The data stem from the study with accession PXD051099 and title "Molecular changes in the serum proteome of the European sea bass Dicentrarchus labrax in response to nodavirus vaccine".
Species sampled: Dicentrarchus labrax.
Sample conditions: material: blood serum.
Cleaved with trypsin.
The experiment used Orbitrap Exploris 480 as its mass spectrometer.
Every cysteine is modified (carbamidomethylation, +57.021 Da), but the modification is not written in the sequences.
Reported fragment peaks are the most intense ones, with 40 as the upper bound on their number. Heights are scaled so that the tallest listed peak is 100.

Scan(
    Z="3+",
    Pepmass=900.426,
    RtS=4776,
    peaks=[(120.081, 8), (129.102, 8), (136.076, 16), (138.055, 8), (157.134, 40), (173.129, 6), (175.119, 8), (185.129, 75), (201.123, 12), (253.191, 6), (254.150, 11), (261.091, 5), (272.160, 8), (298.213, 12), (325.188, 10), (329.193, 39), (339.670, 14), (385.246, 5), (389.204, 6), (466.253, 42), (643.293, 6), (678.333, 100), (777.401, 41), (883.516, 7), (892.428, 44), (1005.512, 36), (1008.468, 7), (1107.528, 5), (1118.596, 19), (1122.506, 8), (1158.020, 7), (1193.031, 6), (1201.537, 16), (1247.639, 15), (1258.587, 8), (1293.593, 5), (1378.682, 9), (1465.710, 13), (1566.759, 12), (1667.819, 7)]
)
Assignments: a2 157.134, int. LS-CO 173.129, y1 175.119, b2 185.129, int. LS 201.123, int. ALS-H2O 254.150, int. EM 261.091, int. ALS 272.160, b3 298.213, y3 329.193, y6++ 339.670, b4 385.246, y7++ 389.204, y4 466.253, y6 678.333, y7 777.401, y8 892.428, y9 1005.512, y10 1118.596, y20++ 1122.506, y21++ 1158.020, y22-NH3++ 1193.031, y22++ 1201.537, y11 1247.639, y24++ 1293.593, y12 1378.682, y13 1465.710, y14 1566.759, y15 1667.819
Best match: IALSADNSEMTTSMEILDVPDHPGR
Posterior probability: 99%
Modified residues: none | Matched intensity: 88% | Bonds covered: 18 of 24 | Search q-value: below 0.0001 | Organism: Dicentrarchus labrax | Residues the ladder does not order: D6-M10, P20-D21, P23-G24